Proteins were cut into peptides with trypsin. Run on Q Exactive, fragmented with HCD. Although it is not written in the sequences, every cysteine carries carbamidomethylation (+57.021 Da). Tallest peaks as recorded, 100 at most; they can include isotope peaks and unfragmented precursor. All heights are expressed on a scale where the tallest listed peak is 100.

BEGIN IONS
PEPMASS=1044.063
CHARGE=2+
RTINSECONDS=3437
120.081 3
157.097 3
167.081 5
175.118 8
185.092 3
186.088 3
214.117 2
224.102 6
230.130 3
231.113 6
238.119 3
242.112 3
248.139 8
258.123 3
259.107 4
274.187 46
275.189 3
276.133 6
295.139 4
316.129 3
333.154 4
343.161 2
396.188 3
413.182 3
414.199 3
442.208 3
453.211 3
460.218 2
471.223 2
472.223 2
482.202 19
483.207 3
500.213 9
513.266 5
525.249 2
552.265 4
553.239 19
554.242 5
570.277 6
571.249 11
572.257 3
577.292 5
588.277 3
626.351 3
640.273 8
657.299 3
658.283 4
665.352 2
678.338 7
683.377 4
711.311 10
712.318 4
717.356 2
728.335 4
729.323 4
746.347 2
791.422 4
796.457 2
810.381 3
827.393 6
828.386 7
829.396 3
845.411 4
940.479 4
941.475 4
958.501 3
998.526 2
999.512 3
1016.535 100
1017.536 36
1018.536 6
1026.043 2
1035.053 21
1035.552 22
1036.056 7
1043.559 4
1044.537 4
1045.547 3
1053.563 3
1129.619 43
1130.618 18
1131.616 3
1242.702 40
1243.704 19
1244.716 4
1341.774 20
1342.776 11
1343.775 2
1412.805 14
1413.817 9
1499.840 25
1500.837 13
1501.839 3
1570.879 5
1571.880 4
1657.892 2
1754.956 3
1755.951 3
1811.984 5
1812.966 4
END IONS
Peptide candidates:
  QFGPSASAVILPQLTSTDVR 99%
Calculated monoisotopic mass: 2086.1059 Da
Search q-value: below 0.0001
Ions assigned:
* 120.081 = Imm-F
* 157.097 = internal PS-CO
* 167.081 = internal PS-H2O
* 175.118 = y1+
* 185.092 = internal PS
* 224.102 = internal GPS-H2O
* 242.112 = internal GPS
* 248.139 = a2+
* 258.123 = b2-H2O+
* 259.107 = b2-NH3+
* 274.187 = y2+
* 275.189 = y2+ M+1
* 276.133 = b2+
* 316.129 = b3-NH3+
* 333.154 = b3+
* 343.161 = internal PSAS
* 413.182 = b4-NH3+
* 414.199 = internal PSASA
* 500.213 = b5-NH3+
* 513.266 = internal PSASAV
* 571.249 = b6-NH3+
* 572.257 = b6-NH3+ M+1
* 577.292 = y5+
* 588.277 = b6+
* 657.299 = b7-H2O+
* 658.283 = b7-NH3+
* 678.338 = y6+
* 728.335 = b8-H2O+
* 729.323 = b8-NH3+
* 746.347 = b8+
* 791.422 = y7+
* 827.393 = b9-H2O+
* 828.386 = b9-NH3+
* 829.396 = b9-NH3+ M+1
* 845.411 = b9+
* 940.479 = b10-H2O+
* 941.475 = b10-H2O+ M+1
* 958.501 = b10+
* 998.526 = y9-H2O+
* 999.512 = y9-NH3+
* 1016.535 = y9+
* 1017.536 = y9+ M+1
* 1018.536 = y9+ M+2
* 1035.053 = parent-H2O++
* 1035.552 = parent-H2O++ M+1
* 1036.056 = parent-H2O++ M+2
* 1053.563 = b11-H2O+
* 1129.619 = y10+
* 1130.618 = y10+ M+1
* 1131.616 = y10+ M+2
* 1242.702 = y11+
* 1243.704 = y11+ M+1
* 1244.716 = y11+ M+2
* 1341.774 = y12+
* 1342.776 = y12+ M+1
* 1343.775 = y12+ M+2
* 1412.805 = y13+
* 1413.817 = y13+ M+1
* 1499.840 = y14+
* 1500.837 = y14+ M+1
* 1501.839 = y14+ M+2
* 1570.879 = y15+
* 1571.880 = y15+ M+1
* 1657.892 = y16+
* 1754.956 = y17+
* 1755.951 = y17+ M+1
* 1811.984 = y18+